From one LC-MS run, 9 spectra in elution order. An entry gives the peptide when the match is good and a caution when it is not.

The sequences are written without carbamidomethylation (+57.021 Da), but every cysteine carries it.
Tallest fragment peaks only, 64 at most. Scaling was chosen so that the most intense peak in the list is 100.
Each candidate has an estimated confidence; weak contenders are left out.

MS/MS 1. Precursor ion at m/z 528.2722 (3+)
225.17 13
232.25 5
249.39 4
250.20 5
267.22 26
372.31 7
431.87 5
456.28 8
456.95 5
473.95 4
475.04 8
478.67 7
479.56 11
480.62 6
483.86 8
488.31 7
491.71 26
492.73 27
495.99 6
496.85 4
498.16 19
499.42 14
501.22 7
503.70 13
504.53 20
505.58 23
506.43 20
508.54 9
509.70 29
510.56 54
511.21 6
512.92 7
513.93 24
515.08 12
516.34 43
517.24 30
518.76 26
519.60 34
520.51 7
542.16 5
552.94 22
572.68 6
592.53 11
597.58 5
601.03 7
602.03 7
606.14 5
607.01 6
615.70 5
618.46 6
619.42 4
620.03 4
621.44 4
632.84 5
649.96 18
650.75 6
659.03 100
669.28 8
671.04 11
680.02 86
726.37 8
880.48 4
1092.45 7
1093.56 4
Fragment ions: y2 +NK[+6.0201] at 267.22, y4 +PD at 479.56, y5 +L at 592.53, y10^2 at 542.16, y12^2 +FE at 680.02, y13^3 +H at 499.42, b2 +SH at 225.17, b3 +F at 372.31, b4 +E at 501.22, b10^2 at 552.94, b12^2 +PD at 659.03, y12-H2O^2 at 671.04, b6-NH3 at 669.28, b12-H2O^2 at 649.96
Plausible peptides:
- SHFEANNGK[+6.0201]LPDNK[+6.0201] | 0.99
Mass error: +0.6 ppm; Intensity explained: 36%; Protein's organism: Mus musculus; Neutral mass: 1581.795 Da

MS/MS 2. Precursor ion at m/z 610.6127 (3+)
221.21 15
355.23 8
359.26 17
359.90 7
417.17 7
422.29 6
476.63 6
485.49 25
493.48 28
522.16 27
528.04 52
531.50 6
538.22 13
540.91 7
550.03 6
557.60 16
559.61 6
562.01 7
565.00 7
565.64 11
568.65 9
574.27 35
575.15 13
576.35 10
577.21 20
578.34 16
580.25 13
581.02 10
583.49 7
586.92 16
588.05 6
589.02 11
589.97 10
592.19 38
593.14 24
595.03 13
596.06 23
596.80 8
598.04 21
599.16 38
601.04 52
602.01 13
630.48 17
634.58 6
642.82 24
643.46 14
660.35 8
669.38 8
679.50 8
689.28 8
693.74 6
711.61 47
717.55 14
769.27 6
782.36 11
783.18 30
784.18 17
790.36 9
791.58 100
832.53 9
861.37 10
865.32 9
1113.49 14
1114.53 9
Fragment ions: y3 +QLR[+6.0201] at 422.29, y4 +A at 493.48, y5 +H at 630.48, y6 +S at 717.55, y6^2 at 359.26, y7 +D at 832.53, y7^2 at 417.17, y8^2 +H at 485.49, y9^2 +E at 550.03, y10^2 +W at 642.82, y11^2 +H at 711.61, y12^2 +C at 791.58, y12^3 at 528.04, y13^2 +F at 865.32, y13^3 at 577.21, b6 at 861.37, b8 +HD at 1113.49, b8^2 at 557.60, b9^2 +S at 601.04, b10^2 +H at 669.38, b12^2 +AQ at 769.27, y9-H2O^2 at 540.91, b10-H2O^2 at 660.35, a2 at 221.21, b8 M+1 at 1114.53
Plausible peptides:
- TFCHWEHDSHAQLR[+6.0201] | 0.99
Mass error: +0.2 ppm; Intensity explained: 49%; Protein's organism: Mus musculus; Neutral mass: 1828.816 Da

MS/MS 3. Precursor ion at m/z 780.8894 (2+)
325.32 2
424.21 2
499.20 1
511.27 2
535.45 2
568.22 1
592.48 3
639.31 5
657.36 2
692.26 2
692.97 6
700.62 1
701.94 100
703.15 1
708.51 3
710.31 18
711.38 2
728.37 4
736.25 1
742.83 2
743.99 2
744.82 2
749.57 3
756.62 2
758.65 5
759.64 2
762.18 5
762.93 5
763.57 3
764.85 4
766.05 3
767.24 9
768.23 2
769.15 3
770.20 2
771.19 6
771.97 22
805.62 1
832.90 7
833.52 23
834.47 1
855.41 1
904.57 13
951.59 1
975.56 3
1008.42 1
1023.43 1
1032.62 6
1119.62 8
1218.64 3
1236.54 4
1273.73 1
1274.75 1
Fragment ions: y3 +GSR[+6.0201] at 325.32, y6 +GPI at 592.48, y9 +GPS at 833.52, y10 +A at 904.57, y11 +A at 975.56, y12 +G at 1032.62, y13 +S at 1119.62, y16^2 +PGE at 701.94, b8 at 657.36, b9 +A at 728.37, b15 at 1236.54, b5-H2O at 424.21, b6-H2O at 511.27, b8-H2O at 639.31, b9-H2O at 710.31, b10-H2O at 767.24, b15-H2O at 1218.64, prec-H2O^2 at 771.97, b9-H2O M+1 at 711.38, b10-H2O M+1 at 768.23, y9 M+1 at 834.47
Plausible peptides:
- GTPGESGAAGPSGPIGSR[+6.0201] | 0.99
Mass error: +0.5 ppm; Intensity explained: 73%; Protein's organism: Mus musculus; Neutral mass: 1559.764 Da

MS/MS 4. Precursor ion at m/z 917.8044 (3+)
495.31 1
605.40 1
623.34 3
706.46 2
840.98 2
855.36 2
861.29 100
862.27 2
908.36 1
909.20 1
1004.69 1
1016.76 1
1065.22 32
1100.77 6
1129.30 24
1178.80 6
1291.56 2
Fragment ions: y25^2 at 1065.22, y26^2 +A at 1100.77, y27^2 +G at 1129.30, y28^2 +V at 1178.80, y31^3 +PGA at 861.29, b6 at 495.31, b8 +GA at 623.34, b20^2 at 840.98
Plausible peptides:
- GIPGAVGAPGPAGASGDR[+6.0201]GEAGAAGPSGPAGPR[+6.0201] | 0.90
Mass error: +1.0 ppm; Intensity explained: 93%; Protein's organism: Mus musculus; Neutral mass: 2750.391 Da

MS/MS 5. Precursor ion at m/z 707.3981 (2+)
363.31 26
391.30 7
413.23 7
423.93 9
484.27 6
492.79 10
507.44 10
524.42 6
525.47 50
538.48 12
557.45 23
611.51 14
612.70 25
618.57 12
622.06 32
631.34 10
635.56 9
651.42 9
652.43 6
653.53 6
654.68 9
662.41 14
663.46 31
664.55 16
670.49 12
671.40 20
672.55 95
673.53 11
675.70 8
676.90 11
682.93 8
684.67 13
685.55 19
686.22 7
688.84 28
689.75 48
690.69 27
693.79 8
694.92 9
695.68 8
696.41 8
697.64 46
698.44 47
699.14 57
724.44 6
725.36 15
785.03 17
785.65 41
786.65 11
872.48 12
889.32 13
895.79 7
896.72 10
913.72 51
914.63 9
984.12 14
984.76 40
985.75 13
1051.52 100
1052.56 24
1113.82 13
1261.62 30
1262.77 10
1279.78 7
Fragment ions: y3 +PLK[+6.0201] at 363.31, y4 +R[+6.0201] at 525.47, y5 +F at 672.55, y6 +I at 785.65, y7 +Q at 913.72, y8 +A at 984.76, y9 +E at 1113.82, y9^2 at 557.45, y10^2 +E at 622.06, b9 at 1051.52, b11 +PL at 1261.62, y4-H2O at 507.44, y7-H2O at 895.79, b4-NH3 at 413.23, b5-NH3 at 484.27, b7-H2O at 724.44, b7-NH3 at 725.36, b8-NH3 at 872.48, prec-H2O^2 at 698.44, y5 M+1 at 673.53, y6 M+1 at 786.65, y7 M+1 at 914.63, y8 M+1 at 985.75, b9 M+1 at 1052.56, b11 M+1 at 1262.77
Plausible peptides:
- GNEEAQIFR[+6.0201]PLK[+6.0201] | 0.99
Mass error: +0.1 ppm; Intensity explained: 53%; Protein's organism: Mus musculus; Neutral mass: 1412.782 Da

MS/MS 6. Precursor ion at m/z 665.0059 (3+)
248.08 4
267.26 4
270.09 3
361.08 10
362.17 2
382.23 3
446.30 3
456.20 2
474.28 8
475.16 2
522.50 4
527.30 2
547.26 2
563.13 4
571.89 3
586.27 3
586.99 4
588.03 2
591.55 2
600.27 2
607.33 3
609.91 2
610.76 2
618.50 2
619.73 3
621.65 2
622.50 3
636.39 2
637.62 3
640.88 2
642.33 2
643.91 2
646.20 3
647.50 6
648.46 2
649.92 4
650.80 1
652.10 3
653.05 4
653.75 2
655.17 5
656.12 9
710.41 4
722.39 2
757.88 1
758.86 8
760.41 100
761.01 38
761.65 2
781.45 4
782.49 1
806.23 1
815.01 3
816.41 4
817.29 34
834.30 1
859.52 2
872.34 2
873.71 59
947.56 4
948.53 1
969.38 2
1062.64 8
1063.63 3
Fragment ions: y6 at 607.33, y9 +QPD at 947.56, y11^2 +HP at 591.55, y14^2 +PQL at 760.41, y15^2 +L at 817.29, y16^2 +L at 873.71, b2 +SC at 248.08, b3 +L at 361.08, b3 M+1 at 362.17, y9 M+1 at 948.53
Plausible peptides:
- SCLLPQLHPQPDSGPQGR[+6.0201] | 0.99
Mass error: +0.8 ppm; Intensity explained: 52%; Protein's organism: Mus musculus; Neutral mass: 1991.996 Da

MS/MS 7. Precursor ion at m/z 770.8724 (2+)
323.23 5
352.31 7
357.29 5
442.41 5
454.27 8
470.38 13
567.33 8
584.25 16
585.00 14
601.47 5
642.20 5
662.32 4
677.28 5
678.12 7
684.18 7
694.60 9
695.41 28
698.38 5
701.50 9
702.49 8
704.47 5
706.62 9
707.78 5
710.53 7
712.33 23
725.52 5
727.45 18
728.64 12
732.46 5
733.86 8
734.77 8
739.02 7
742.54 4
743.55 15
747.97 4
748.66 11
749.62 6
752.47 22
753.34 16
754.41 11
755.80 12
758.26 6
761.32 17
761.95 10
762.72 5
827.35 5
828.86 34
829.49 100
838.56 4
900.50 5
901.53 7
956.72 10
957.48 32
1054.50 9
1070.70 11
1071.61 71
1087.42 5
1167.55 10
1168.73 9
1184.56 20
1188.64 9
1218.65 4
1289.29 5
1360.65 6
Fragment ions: y3 +AAR[+6.0201] at 323.23, y4 +M at 454.27, y5 +M[+15.9949] at 601.47, y6 +M at 732.46, y7 +P at 829.49, y8 +Q at 957.48, y9 +N at 1071.61, y10 +I at 1184.56, b4 at 357.29, b5 +I at 470.38, b6 +N at 584.25, b7 +Q at 712.33, b10 +PMM[+15.9949] at 1087.42, b11 +M at 1218.65, b13 +AA at 1360.65, y9-NH3 at 1054.50, y10-NH3 at 1167.55, b6-NH3 at 567.33, b7-NH3 at 695.41, a5 at 442.41, prec-H2O^2 at 761.95
Plausible peptides:
- AGEVINQPMM[+15.9949]MAAR[+6.0201] | 0.65
- AGEVINQPM[+15.9949]MMAAR[+6.0201] | 0.30
The fragments leave the site open.
Protein's organism: Mus musculus; Neutral mass: 1539.730 Da

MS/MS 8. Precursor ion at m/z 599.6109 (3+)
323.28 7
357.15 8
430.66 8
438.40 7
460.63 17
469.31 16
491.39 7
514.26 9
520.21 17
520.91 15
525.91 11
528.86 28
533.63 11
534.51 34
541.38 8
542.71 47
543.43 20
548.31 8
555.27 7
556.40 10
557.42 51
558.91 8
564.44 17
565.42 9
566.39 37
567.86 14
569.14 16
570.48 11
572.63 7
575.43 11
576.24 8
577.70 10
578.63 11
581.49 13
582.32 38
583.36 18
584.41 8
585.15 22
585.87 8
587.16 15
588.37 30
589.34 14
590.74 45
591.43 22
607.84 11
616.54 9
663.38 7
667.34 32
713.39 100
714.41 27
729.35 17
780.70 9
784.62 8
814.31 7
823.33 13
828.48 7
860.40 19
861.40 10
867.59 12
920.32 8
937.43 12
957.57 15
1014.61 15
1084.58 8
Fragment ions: y3 +GLK[+6.0201] at 323.28, y4 +D at 438.40, y5 +Q at 566.39, y6 +F at 713.39, y7 +F at 860.40, y7^2 at 430.66, y9^2 +CN at 567.86, y11^2 +AQ at 667.34, b5 at 663.38, b6 +C at 823.33, b7 +N at 937.43, b7^2 at 469.31, b8 +F at 1084.58, b8^2 at 542.71, b9^2 +F at 616.54, y5-H2O at 548.31, y6 M+1 at 714.41, y7 M+1 at 861.40
Plausible peptides:
- YYHAQCNFFQDGLK[+6.0201] | 0.99
Mass error: +1.4 ppm; Intensity explained: 35%; Protein's organism: Mus musculus; Neutral mass: 1795.811 Da

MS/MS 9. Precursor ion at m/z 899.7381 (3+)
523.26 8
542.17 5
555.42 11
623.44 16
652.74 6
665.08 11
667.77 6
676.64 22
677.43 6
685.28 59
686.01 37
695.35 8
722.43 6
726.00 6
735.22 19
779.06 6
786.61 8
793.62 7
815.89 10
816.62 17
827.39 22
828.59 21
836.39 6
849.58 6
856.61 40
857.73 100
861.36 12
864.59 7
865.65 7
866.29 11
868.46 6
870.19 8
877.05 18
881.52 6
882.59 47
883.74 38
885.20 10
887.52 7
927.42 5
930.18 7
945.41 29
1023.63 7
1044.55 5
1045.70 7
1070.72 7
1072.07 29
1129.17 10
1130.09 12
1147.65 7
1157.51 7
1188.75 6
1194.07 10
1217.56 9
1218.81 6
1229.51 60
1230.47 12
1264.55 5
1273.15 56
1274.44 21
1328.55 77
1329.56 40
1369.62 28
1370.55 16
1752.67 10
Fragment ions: y5 at 555.42, y8 +ENF at 945.41, y9 +V at 1044.55, y10 +L at 1157.51, y12 +PD at 1369.62, y12^2 at 685.28, y13^2 +V at 735.22, y15^2 +DE at 856.61, b13 at 1328.55, b13^2 at 665.08, b16^2 +PDL at 827.39, b17 +V at 1752.67, b17^2 at 877.05, b20^2 +ENF at 1072.07, b22^2 +DE at 1194.07, b24^2 +AS at 1273.15, y8-H2O at 927.42, y13-H2O^2 at 726.00, b12 or b23^2 at 1229.51, b13 M+1 at 1329.56, y12 M+1 at 1370.55
Plausible peptides:
- APLATGEDDDDEVPDLVENFDEASK[+6.0201] | 0.90
Mass error: +0.2 ppm; Intensity explained: 49%; Protein's organism: Mus musculus; Neutral mass: 2696.192 Da

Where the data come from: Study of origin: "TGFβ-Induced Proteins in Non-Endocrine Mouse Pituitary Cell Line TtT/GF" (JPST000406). The sample under study is from Mus musculus. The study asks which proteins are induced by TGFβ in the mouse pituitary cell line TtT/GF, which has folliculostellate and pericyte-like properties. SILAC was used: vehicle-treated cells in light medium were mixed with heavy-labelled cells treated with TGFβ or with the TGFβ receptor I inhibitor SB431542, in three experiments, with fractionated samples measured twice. Sample conditions: strain: TtT/GF; material: cultured cells; silac mix: vehicle (light) and TGFβ (heavy); fraction: fraction 14. The digesting enzyme was trypsin. Instrument = LTQ Orbitrap. MS2 resolution: low (0.5 m/z tolerance).